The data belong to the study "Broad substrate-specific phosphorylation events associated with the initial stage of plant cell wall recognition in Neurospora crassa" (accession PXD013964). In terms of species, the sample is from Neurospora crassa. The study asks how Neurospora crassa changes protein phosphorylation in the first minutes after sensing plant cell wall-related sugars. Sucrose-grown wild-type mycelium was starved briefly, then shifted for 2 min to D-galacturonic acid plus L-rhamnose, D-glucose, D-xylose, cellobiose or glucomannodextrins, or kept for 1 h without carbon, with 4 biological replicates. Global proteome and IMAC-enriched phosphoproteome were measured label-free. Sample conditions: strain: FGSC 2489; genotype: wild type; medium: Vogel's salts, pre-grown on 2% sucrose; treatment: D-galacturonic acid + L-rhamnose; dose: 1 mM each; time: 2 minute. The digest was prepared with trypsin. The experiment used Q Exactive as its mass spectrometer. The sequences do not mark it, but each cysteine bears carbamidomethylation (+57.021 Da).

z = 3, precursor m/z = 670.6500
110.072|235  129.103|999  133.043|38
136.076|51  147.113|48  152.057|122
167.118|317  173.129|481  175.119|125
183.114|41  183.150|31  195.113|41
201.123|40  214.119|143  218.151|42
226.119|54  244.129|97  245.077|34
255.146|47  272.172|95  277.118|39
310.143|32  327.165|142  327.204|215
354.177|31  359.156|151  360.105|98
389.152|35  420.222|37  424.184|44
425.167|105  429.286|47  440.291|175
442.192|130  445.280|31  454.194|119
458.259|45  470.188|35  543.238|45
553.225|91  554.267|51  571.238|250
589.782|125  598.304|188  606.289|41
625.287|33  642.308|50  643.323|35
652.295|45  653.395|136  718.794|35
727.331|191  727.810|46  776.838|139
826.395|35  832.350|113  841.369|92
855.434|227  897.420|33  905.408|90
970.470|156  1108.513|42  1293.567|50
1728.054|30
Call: SLKEVCDAHDKEYYPR 99%
Mods: only the fixed ones; Chemical formula: C87H132N24O29S; Theoretical neutral mass: 2008.9313 Da; Error: -1.5 ppm; Intensity explained: 41%; From protein: coproporphyrinogen oxidase (NCU01546, F5H9D4); Protein positions: 253-268; Taxon: Neurospora crassa; Measured neutral mass: 2008.928 Da; Order not shown by the fragments: S1-L2, V5-C6
Peak assignments:
110.072|235[H immonium]  129.103|999[none]  133.043|38[C(cam) immonium]
136.076|51[Y immonium]  147.113|48[none]  152.057|122[none]
167.118|317[none]  173.129|481[a2]  175.119|125[y1]
183.114|41[b2-H2O]  183.150|31[none]  195.113|41[none]
201.123|40[b2]  214.119|143[none]  218.151|42[none]
226.119|54[none]  244.129|97[none]  245.077|34[none]
255.146|47[y2-NH3]  272.172|95[y2]  277.118|39[none]
310.143|32[none]  327.165|142[none]  327.204|215[none]
354.177|31[none]  359.156|151[none]  360.105|98[none]
389.152|35[none]  420.222|37[none]  424.184|44[int(YYP)]
425.167|105[none]  429.286|47[none]  440.291|175[none]
442.192|130[none]  445.280|31[none]  454.194|119[none]
458.259|45[b4]  470.188|35[none]  543.238|45[none]
553.225|91[int(EYYP)]  554.267|51[y8(2+)]  571.238|250[none]
589.782|125[y9(2+)]  598.304|188[y4]  606.289|41[none]
625.287|33[none]  642.308|50[b11(2+)]  643.323|35[none]
652.295|45[none]  653.395|136[none]  718.794|35[y11-NH3(2+)]
727.331|191[y5]  727.810|46[none]  776.838|139[y12(2+)]
826.395|35[none]  832.350|113[y13-H2O(2+)]  841.369|92[y13(2+)]
855.434|227[y6]  897.420|33[none]  905.408|90[y14(2+)]
970.470|156[y7]  1108.513|42[none]  1293.567|50[y10]
1728.054|30[none]